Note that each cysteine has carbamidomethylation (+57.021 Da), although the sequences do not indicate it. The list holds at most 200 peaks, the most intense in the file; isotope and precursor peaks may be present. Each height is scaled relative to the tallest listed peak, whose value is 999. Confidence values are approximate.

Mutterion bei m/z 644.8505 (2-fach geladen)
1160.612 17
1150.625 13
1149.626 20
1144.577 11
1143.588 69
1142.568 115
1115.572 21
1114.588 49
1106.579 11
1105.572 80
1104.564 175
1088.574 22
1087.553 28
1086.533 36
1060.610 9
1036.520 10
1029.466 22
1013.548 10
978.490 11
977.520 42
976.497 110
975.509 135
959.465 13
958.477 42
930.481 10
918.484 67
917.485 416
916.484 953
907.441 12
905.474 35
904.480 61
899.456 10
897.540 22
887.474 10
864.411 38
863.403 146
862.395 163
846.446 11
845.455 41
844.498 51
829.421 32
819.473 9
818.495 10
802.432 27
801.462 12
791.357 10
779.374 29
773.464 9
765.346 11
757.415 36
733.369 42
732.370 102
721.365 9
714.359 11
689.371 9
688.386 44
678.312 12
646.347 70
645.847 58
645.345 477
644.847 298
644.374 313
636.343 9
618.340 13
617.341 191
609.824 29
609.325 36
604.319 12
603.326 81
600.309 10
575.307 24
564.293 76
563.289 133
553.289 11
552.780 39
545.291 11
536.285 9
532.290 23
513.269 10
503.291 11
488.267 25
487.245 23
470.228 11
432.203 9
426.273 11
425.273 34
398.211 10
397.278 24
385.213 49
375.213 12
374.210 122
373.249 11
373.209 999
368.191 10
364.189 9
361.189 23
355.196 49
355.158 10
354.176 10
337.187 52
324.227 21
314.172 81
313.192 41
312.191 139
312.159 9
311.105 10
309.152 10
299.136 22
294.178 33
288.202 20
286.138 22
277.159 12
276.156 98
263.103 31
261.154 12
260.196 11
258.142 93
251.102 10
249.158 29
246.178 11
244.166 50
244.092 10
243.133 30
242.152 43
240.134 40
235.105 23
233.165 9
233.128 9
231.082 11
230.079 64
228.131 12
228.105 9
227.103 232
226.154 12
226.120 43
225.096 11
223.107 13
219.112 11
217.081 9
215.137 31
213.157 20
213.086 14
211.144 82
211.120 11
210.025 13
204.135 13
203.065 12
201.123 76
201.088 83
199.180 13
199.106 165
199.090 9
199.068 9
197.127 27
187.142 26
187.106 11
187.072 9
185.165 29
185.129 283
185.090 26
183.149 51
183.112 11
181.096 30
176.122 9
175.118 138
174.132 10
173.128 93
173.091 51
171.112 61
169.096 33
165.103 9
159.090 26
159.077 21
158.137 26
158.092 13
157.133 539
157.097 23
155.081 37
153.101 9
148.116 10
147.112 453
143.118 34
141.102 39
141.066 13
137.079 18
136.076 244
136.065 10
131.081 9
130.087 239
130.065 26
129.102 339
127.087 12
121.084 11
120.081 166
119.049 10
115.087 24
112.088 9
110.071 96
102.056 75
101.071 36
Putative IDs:
1. ALEAFRLDPEK | 99%
Intensity explained: 58%; Bond coverage: 10 of 10; Order taken from the database: none
Ions assigned:
- immonium E, 102.056
- immonium R-NH3, 112.088
- immonium F, 120.081
- immonium F 13C, 121.084
- y1-H2O, 129.102
- y1-NH3, 130.087
- y1, 147.112
- y1 13C, 148.116
- a2, 157.133
- a2 13C, 158.137
- int. EA-CO, 173.091
- int. DP-CO, 185.090
- b2, 185.129
- int. PE-CO, 199.106
- int. EA, 201.088
- int. DP, 213.086
- int. LE-CO, 215.137
- int. AF, 219.112
- int. PE, 227.103
- int. PE 13C, 228.105
- int. LE, 243.133
- y2-H2O, 258.142
- y2, 276.156
- y2 13C, 277.159
- b3, 314.172
- y3-H2O, 355.196
- y3, 373.209
- y3 13C, 374.210
- int. AFR, 375.213
- b4, 385.213
- y4-H2O, 470.228
- y8²⁺, 488.267
- y9²⁺, 552.780
- b10-NH3²⁺, 563.289
- y10²⁺, 609.325
- y10²⁺ 13C, 609.824
- prec-NH3²⁺, 636.343
- prec²⁺, 644.847
- b6, 688.386
- y6, 757.415
- a7, 773.464
- b7, 801.462
- y7-NH3, 887.474
- b8-NH3, 899.456
- y7, 904.480
- b8, 916.484
- b8 13C, 917.485
- b8 13C2, 918.484
- y8, 975.509
- b9, 1013.548
- y9-H2O, 1086.533
- y9-NH3, 1087.553
- y9, 1104.564
- y9 13C, 1105.572
- y9 13C2, 1106.579
- a10, 1114.588
- b10, 1142.568

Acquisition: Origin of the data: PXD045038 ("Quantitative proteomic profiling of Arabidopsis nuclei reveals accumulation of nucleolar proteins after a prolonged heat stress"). The sample analysed here came from Arabidopsis thaliana. The proteins had been digested by trypsin. Mass spectrometer: Q Exactive Plus.